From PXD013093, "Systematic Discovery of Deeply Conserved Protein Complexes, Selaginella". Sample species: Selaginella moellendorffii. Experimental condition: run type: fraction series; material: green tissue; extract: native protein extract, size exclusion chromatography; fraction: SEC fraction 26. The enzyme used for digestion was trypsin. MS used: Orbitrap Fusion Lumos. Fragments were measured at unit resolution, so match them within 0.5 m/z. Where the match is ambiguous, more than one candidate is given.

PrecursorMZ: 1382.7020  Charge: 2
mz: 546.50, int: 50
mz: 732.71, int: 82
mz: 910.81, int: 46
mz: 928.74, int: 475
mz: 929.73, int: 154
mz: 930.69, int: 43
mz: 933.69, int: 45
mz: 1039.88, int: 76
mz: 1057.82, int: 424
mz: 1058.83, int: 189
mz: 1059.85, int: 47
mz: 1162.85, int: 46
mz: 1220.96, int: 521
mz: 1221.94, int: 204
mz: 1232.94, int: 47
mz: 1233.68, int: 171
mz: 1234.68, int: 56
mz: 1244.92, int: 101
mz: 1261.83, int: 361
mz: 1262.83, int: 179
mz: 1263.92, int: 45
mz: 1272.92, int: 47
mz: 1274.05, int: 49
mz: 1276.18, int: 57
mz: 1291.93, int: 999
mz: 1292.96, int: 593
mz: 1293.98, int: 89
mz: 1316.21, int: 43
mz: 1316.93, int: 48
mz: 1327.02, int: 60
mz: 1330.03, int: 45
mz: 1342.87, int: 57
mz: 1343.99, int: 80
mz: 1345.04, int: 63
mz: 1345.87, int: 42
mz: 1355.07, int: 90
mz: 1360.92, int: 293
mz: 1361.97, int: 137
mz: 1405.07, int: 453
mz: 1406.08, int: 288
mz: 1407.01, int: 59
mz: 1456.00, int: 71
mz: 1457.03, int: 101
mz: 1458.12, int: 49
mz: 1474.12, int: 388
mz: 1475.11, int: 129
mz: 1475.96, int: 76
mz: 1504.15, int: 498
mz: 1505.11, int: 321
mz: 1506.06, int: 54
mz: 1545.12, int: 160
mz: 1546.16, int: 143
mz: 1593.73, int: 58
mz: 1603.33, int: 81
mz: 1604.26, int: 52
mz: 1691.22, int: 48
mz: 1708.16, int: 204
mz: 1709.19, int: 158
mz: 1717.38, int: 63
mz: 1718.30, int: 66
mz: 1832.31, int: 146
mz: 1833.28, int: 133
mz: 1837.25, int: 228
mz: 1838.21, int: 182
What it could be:
  AFAEAISGWDNVVIAYEPVWAIGTGK, probability 90%
Chemical formula: C130H190N30O37
Precursor mass error: -0.5 ppm
Explained intensity: 88%
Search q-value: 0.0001
Peaks accounted for:
546.50	y6
732.71	y7
910.81	y9-H2O
928.74	y9
929.73	y9 M+1
933.69	b9
1039.88	y10-H2O
1057.82	y10
1058.83	y10 M+1
1162.85	b11
1220.96	y11
1221.94	y11 M+1
1244.92	b12-NH3
1261.83	b12
1262.83	b12 M+1
1291.93	y12
1292.96	y12 M+1
1342.87	b13-H2O
1343.99	b13-NH3
1345.04	b13-NH3 M+1
1360.92	b13
1361.97	b13 M+1
1405.07	y13
1406.08	y13 M+1
1456.00	b14-H2O
1457.03	b14-NH3
1458.12	b14-NH3 M+1
1474.12	b14
1475.11	b14 M+1
1504.15	y14
1505.11	y14 M+1
1545.12	b15
1546.16	b15 M+1
1603.33	y15
1604.26	y15 M+1
1691.22	b16-NH3
1708.16	b16
1709.19	b16 M+1
1717.38	y16
1718.30	y16 M+1
1832.31	y17
1833.28	y17 M+1
1837.25	b17
1838.21	b17 M+1